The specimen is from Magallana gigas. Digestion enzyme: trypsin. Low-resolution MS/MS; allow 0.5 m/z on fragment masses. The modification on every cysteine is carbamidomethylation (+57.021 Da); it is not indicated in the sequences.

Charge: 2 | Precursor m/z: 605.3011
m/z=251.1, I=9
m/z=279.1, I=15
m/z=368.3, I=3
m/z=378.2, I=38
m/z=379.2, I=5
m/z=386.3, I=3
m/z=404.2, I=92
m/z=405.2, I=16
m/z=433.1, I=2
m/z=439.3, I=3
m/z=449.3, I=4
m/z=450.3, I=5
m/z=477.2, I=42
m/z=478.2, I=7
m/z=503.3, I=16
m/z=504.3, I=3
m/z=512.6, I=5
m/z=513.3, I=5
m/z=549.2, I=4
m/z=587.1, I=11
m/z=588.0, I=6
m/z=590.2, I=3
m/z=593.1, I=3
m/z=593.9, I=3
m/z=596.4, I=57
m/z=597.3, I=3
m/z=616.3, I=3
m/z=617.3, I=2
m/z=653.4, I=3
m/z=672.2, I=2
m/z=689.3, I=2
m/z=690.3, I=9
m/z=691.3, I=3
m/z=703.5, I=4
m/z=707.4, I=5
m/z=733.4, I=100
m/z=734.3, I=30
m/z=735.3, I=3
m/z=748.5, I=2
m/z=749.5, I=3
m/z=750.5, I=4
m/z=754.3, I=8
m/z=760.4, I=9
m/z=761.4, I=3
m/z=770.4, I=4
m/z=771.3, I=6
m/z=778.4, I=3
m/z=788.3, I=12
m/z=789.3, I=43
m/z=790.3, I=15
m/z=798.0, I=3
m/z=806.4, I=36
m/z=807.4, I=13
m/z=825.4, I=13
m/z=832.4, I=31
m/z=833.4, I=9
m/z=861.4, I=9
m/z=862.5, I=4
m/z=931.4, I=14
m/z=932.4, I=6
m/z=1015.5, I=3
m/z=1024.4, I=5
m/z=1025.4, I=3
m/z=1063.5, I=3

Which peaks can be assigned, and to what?
404.2 is y3, 503.3 is y4, 616.3 is y5, 703.5 is y6, 760.4 is y7, 861.4 is y8, 1024.4 is y9, 450.3 is b4, 707.4 is b7, 806.4 is b8, 1063.5 is b10, 433.1 is b4-NH3, 689.3 is b7-H2O, 690.3 is b7-NH3, 788.3 is b8-H2O, 789.3 is b8-NH3, 778.4 is a8, 596.4 is precursor-H2O^2, 405.2 is y3+i, 504.3 is y4+i, 691.3 is b7-NH3+i, 761.4 is y7+i, 790.3 is b8-NH3+i, 807.4 is b8+i, 862.5 is y8+i, 1025.4 is y9+i

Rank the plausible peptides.
ANYTGSLVPCK
How sure: 99%

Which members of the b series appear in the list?
b4, b7, b8 and b10.